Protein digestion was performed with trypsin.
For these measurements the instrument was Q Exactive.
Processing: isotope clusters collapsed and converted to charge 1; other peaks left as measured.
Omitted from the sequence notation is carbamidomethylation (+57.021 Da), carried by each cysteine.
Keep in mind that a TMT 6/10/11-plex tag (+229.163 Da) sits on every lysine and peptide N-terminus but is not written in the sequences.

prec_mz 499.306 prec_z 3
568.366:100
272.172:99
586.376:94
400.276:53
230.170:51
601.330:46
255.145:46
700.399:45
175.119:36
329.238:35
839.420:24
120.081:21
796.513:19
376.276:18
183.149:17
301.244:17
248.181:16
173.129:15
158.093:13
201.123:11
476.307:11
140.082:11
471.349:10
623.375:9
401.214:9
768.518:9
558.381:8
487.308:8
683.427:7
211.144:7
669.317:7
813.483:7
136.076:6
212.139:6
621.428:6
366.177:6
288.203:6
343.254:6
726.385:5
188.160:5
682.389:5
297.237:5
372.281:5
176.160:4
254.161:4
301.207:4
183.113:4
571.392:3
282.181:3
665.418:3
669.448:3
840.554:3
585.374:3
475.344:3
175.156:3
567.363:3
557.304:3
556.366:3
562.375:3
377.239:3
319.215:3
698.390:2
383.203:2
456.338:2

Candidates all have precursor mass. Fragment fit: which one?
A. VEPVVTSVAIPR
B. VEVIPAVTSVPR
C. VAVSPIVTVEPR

(C)
Matched b and y ions: 3 for A, 3 for B and 11 for C.

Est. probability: 99%
Assignments: 175.119 [y1], 272.172 [y2], 401.214 [y3], 601.330 [y5], 700.399 [y6], 813.483 [y7], 329.238 [b1], 400.276 [b2], 586.376 [b4], 683.427 [b5], 796.513 [b6], 158.093 [y1-NH3], 254.161 [y2-H2O], 255.145 [y2-NH3], 383.203 [y3-H2O], 682.389 [y6-H2O], 568.366 [b4-H2O], 665.418 [b5-H2O], 301.244 [a1], 372.281 [a2], 471.349 [a3], 558.381 [a4], 768.518 [a6], 173.129 [VT-CO internal], 183.113 [VT-H2O internal], 183.149 [PI-CO internal], 201.123 [VT internal], 211.144 [PI internal], 230.170 [tag ion]